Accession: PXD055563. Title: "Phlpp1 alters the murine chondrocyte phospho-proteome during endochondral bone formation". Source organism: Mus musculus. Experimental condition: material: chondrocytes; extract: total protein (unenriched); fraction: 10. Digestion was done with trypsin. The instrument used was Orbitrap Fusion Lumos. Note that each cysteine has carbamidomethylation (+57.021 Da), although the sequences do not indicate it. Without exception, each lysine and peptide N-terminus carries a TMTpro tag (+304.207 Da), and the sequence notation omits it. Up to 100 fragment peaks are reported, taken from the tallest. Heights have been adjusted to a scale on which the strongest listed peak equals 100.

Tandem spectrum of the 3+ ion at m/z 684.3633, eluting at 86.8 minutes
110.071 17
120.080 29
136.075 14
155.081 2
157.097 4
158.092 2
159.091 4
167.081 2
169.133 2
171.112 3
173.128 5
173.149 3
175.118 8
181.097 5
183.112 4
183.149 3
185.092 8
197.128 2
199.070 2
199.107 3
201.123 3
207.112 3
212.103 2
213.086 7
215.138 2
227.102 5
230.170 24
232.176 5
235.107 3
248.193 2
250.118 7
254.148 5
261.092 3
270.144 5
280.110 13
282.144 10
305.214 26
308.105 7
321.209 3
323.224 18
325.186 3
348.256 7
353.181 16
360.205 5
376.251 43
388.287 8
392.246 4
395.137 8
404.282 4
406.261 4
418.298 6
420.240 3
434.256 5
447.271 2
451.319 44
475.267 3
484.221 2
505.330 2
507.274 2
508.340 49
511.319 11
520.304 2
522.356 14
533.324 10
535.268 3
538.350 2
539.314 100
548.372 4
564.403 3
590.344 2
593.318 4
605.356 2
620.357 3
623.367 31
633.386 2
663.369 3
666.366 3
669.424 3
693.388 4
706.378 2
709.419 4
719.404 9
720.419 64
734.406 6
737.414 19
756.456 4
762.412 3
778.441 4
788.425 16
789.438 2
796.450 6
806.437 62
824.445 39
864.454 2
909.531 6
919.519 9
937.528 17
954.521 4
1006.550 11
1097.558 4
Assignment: AYPTSICFSPDGK 0.99
Monoisotopic mass: 2050.0691 Da
Error: -0.5 ppm
Intensity explained: 68%
Bond coverage: 10 of 12
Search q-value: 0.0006
Organism: Mus musculus
Precursor neutral mass: 2050.068 Da
Order not shown by the fragments: P3-T4, F8-S9
Peak identities: 120.08 -> imm. F, 136.08 -> imm. Y, 157.10 -> int(SP-CO), 167.08 -> int(SP-H2O), 171.11 -> int(PT-CO), 173.13 -> int(SI-CO), 181.10 -> int(PT-H2O), 183.11 -> int(SI-H2O), 185.09 -> int(SP), 199.11 -> int(PT), 201.12 -> int(SI), 207.11 -> int(FS-CO), 213.09 -> int(PD), 235.11 -> int(FS), 280.11 -> int(CF-CO), 305.21 -> intact tag, 308.11 -> int(CF), 348.26 -> a1, 376.25 -> b1, 395.14 -> int(CFS), 451.32 -> y1, 508.34 -> y2, 511.32 -> a2, 539.31 -> b2, 605.36 -> y3-H2O, 623.37 -> y3, 709.42 -> a4, 719.40 -> b4-H2O, 720.42 -> y4, 737.41 -> b4, 789.44 -> y5-H2O, 796.45 -> a5, 806.44 -> b5-H2O, 824.45 -> b5, 909.53 -> a6, 919.52 -> b6-H2O, 937.53 -> b6, 954.52 -> y6, 1097.56 -> b7